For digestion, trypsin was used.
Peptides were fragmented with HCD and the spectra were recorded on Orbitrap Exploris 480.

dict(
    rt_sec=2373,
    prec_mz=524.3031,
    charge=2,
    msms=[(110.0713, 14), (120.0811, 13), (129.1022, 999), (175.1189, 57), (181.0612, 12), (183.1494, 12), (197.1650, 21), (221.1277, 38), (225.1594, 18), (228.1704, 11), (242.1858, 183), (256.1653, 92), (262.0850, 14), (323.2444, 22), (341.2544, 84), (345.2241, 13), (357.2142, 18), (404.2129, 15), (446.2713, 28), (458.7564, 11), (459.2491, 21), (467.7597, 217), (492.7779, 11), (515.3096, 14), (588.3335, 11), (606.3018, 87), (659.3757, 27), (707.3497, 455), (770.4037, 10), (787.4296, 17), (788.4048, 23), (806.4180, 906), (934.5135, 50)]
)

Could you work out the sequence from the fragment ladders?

With a charge of 2+, the precursor at m/z 524.3031 amounts to 1046.592 Da as a neutral molecule.

From the C-terminus, the y series, with water plus one proton (19.018) as its origin:
y1 175.1189: +156.1011 = R
y3 345.2241: +170.1052 = possibly A + V, or G + L/I (order not shown)
y4 446.2713: +101.0472 = T
y5 606.3018: +160.0305 = C(+57.02)
y6 707.3497: +101.0479 = T
y7 806.4180: +99.0683 = V
y8 934.5135: +128.0955 = K
How far from the last y ion to MH+? 113.09 = L/I

b series, reading in from the N-terminus, initial value a proton (1.007):
b2 242.1858: +241.1785 = possibly K + L/I (order not shown)
b3 341.2544: +99.0686 = V

From these steps alone: LKVTC[Carbamidomethyl]T[gap 170.1052]R. Read L as L or I.

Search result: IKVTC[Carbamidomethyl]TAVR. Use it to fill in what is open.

AV accounts for the 170.1052 gap (calc. 170.106).
Peptide mass: 1046.591 Da (calculated).

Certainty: firm
Annotated peaks: y1 = 175.1189, b2-NH3 = 225.1594, internal-KV = 228.1704, b2 = 242.1858, b3-H2O = 323.2444, b3 = 341.2544, y3 = 345.2241, y4 = 446.2713, y8-H2O++ = 458.7564, y8-NH3++ = 459.2491, y8++ = 467.7597, y5 = 606.3018, y6 = 707.3497, y7-H2O = 788.4048, y7 = 806.4180, y8 = 934.5135
Likely co-fragmented peptide: NM[Oxidation]QAALGEAK (2+, m/z 524.76): b2 = 262.0850, y4 = 404.2129, y6 = 588.3335, y7 = 659.3757, y8 = 787.4296